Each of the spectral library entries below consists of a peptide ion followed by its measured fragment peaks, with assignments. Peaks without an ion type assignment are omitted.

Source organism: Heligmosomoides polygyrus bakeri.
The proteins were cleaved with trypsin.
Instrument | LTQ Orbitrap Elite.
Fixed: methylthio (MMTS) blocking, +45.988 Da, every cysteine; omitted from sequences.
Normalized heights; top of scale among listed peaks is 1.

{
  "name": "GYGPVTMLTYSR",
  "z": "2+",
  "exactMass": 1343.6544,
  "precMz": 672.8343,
  "m_z": [127.086,136.075,155.081,169.133,193.097,197.128,201.123,221.092,233.095,254.149,298.176,355.198,425.215,446.240,474.235,526.263,534.283,553.788,562.794,639.347,663.830,770.387,871.434,970.503,1067.555,1124.575],
  "rel_int": [0.07,0.11,0.18,0.14,0.30,0.09,0.03,0.12,0.02,0.11,0.04,0.07,0.09,0.09,0.05,0.25,0.22,0.06,0.09,0.33,0.28,0.42,1.00,0.22,0.19,0.27],
  "ion": ["internal GP-CO","imm(Y)","internal GP","internal PV-CO","a2","internal PV","internal VT","b2","internal TM","internal GPV","internal PVT","internal GPVT","y3","a5","b5","y4","y9++","y10-H2O++","y10++","y5","precursor-H2O++","y6","y7","y8","y9","y10"]
}
Conf.: almost certain, 99%